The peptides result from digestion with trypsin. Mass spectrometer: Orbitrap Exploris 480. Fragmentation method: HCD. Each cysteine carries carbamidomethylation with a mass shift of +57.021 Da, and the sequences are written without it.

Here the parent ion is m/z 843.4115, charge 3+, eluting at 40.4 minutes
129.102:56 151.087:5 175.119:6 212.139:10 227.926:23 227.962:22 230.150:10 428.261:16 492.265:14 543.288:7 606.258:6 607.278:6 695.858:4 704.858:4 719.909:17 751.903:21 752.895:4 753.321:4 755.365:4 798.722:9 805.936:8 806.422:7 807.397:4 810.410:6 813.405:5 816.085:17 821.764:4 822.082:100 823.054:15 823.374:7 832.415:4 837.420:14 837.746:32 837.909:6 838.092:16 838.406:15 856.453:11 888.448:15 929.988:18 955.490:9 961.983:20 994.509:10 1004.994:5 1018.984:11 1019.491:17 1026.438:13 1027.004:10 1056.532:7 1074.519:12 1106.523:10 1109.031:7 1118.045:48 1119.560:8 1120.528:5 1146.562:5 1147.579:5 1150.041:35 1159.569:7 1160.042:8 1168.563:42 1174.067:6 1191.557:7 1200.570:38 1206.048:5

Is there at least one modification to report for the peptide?
Modified: yes (oxidation on M19).

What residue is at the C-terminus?
It is arginine (R).

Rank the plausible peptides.
KTSCEFTGDILRTPVSEDM(ox)LGR (prob. 99%)

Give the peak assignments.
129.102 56 n/a
151.087 5 n/a
175.119 6 y1
212.139 10 b2-H2O
227.926 23 n/a
227.962 22 n/a
230.150 10 b2
428.261 16 y4-CH4SO
492.265 14 y4
543.288 7 y5-CH4SO
606.258 6 b5
607.278 6 y5
695.858 4 n/a
704.858 4 b12^2+
719.909 17 y13-CH4SO^2+
751.903 21 y13^2+
752.895 4 n/a
753.321 4 b6
755.365 4 b13^2+
798.722 9 n/a
805.936 8 n/a
806.422 7 n/a
807.397 4 n/a
810.410 6 n/a
813.405 5 n/a
816.085 17 n/a
821.764 4 n/a
822.082 100 parent-CH4SO^3+
823.054 15 n/a
823.374 7 y7
832.415 4 n/a
837.420 14 parent-H2O^3+
837.746 32 parent-NH3^3+
837.909 6 n/a
838.092 16 n/a
838.406 15 n/a
856.453 11 y16-CH4SO^2+
888.448 15 y16^2+
929.988 18 y17-CH4SO^2+
955.490 9 y9-CH4SO
961.983 20 y17^2+
994.509 10 n/a
1004.994 5 n/a
1018.984 11 b18^2+
1019.491 17 y9
1026.438 13 b9
1027.004 10 n/a
1056.532 7 y10-CH4SO
1074.519 12 y19-CH4SO^2+
1106.523 10 y19^2+
1109.031 7 n/a
1118.045 48 y20-CH4SO^2+
1119.560 8 n/a
1120.528 5 y10
1146.562 5 n/a
1147.579 5 n/a
1150.041 35 y20^2+
1159.569 7 n/a
1160.042 8 n/a
1168.563 42 b21-H2O^2+
1174.067 6 n/a
1191.557 7 y21-H2O^2+
1200.570 38 y21^2+
1206.048 5 n/a

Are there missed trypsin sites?
The chain stayed uncut after K1 and R12, which makes 2.

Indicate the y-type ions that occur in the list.
y1, y4, y5, y7, y9, y10, y13, y16, y17, y19, y20 and y21.

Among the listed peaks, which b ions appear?
b2, b5, b6, b9, b12, b13 and b18.

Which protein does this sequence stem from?
V-type proton ATPase subunit B, brain isoform (Atp6v1b2, P62814, Mus musculus), residues 109 to 130; it is shared, with other genes numbering 2.